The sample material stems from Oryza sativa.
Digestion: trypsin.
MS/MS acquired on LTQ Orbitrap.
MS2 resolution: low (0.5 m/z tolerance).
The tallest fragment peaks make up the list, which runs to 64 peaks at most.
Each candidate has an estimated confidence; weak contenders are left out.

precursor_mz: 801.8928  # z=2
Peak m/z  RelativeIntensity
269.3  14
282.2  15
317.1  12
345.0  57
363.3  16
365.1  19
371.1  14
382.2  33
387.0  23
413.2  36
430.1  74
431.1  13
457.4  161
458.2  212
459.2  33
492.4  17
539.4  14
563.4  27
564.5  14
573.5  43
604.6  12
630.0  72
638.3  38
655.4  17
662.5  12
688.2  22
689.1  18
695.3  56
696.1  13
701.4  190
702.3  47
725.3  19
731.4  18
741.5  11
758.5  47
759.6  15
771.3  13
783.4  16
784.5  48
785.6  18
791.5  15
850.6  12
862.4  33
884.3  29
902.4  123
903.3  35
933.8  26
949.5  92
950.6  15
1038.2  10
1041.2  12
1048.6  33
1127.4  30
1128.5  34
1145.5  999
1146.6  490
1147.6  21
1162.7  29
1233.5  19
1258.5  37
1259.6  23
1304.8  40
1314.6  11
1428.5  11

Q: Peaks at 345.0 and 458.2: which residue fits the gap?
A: The peaks are 113.2 apart, matching leucine or isoleucine (L/I) with residue mass 113.1.

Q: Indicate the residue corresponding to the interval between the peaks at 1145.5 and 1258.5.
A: The residue mass of leucine or isoleucine (L/I) is 113.1, which matches the gap of 113.0.

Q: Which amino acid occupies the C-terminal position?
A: Arginine (R)

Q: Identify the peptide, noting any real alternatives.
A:
#1 AAAMIPDMTPFPANR: 99%

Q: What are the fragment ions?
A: b4 345.0, a5 430.1, y4 457.4, b5 458.2, b5 M+1 459.2, y10 2+ 573.5, y11 2+ 630.0, y12 2+ 695.3, y6 701.4, y6 M+1 702.3, y7-H2O 784.5, y7-H2O M+1 785.6, b9-H2O 884.3, b9 902.4, b9 M+1 903.3, y9 1048.6, y10-H2O 1127.4, y10 1145.5, y11 1258.5, y11 M+1 1259.6

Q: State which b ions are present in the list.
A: b4, b5 and b9.

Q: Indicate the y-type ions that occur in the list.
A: y4, y6, y9, y10, y11 and y12.